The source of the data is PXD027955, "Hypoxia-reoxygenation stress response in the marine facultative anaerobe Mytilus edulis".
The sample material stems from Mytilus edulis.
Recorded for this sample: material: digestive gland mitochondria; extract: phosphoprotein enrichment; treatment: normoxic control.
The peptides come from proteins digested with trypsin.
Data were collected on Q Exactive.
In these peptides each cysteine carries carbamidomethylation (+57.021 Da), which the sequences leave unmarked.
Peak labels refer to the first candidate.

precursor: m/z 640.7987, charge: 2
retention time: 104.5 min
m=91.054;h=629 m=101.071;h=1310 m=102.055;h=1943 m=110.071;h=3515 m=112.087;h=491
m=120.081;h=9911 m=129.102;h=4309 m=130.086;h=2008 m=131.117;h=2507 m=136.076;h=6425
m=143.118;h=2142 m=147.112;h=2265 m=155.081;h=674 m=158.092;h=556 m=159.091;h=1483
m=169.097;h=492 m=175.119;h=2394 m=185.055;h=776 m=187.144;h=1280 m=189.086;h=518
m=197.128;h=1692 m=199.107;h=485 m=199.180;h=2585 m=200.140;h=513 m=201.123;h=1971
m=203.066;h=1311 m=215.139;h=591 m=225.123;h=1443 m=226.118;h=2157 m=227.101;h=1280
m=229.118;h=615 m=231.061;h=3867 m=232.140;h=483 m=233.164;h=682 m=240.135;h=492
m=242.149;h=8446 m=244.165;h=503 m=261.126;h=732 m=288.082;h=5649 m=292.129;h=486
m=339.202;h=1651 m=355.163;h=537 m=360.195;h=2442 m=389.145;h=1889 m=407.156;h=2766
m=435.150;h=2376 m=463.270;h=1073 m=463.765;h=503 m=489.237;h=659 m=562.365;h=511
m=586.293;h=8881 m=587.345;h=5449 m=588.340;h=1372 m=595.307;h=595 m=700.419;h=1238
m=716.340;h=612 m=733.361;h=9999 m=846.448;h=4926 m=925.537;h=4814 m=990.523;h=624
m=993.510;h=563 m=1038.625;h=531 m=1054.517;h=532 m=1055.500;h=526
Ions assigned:
ion	m/z
y1	175.119
y2	232.140
y4	360.195
y5	489.237
y6	586.293
y7	733.361
y8	846.448
y9	993.510
b2	231.061
b3	288.082
b4	435.150
y1-NH3	158.092
y7-NH3	716.340
a2	203.066
a4	407.156
internal-PEGA	355.163
immonium E	102.055
immonium R-NH3	112.087
immonium F	120.081
Best candidate: DDGFIFPEGAGR - 99%
Mods: none
Molecular formula: C57H81N15O19
Error: -0.4 ppm
Explained intensity: 44%
Cleavages seen: 9 of 11
Protein: TIM23 (MEDL_54988, A0A8S3UGZ5)
Position in protein: 49-60
Observed mass: 1279.583 Da
Order not fixed by the main ion series: G9-A10